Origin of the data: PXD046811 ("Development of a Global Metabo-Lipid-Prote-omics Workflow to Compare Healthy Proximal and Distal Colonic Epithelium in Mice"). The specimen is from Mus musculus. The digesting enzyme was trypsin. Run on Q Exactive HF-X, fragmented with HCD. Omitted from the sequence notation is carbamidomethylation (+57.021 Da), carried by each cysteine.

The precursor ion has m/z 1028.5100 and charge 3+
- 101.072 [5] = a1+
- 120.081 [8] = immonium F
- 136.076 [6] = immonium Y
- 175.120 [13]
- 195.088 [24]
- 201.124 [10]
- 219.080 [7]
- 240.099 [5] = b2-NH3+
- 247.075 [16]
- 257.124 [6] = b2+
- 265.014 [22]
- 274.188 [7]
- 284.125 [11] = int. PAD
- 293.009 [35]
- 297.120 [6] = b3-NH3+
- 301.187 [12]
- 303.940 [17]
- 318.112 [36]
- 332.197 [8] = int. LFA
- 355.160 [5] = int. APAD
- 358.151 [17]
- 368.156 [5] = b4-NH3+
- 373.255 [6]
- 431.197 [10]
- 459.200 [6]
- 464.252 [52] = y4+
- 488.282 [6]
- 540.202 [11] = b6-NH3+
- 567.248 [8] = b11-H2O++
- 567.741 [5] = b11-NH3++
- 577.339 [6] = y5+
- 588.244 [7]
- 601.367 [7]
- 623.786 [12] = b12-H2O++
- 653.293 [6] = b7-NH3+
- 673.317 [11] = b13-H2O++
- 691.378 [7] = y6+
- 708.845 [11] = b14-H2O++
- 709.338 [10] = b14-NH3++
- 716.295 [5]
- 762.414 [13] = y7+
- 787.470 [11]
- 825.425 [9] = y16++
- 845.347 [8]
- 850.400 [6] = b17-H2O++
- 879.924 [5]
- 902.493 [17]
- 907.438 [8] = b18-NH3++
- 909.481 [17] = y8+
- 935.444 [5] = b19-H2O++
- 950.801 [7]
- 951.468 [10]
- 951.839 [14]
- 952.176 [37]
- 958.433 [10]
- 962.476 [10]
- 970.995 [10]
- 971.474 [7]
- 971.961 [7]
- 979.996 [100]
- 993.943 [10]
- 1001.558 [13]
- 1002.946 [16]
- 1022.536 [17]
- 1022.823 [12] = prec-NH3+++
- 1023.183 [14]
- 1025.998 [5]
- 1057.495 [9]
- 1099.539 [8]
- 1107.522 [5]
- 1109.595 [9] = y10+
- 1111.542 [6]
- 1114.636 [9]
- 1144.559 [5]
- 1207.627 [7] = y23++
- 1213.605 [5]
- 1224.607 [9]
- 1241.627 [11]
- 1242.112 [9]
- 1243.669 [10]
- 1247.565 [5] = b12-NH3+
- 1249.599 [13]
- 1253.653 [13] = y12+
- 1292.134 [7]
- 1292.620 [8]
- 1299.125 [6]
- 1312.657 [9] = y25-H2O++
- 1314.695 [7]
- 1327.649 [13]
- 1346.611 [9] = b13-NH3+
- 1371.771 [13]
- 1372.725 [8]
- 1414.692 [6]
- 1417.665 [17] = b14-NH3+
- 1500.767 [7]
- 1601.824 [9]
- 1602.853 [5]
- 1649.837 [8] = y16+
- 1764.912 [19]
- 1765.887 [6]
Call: QQGAGDLCPSHLVAPADLGSSLFANIPGYK
Assignment confidence: 90%
PTMs: only the fixed ones
Intensity explained: 30%
Cleavages seen: 10 of 29
Source protein: Ubiquitin-like modifier-activating enzyme ATG7 (Atg7, Q9D906)
Location: 513-542
Neutral mass: 3082.508 Da
Order not fixed by the main ion series: G3-L7, C8-A14, P15-L18, G19-S20, S21-L22, P27-K30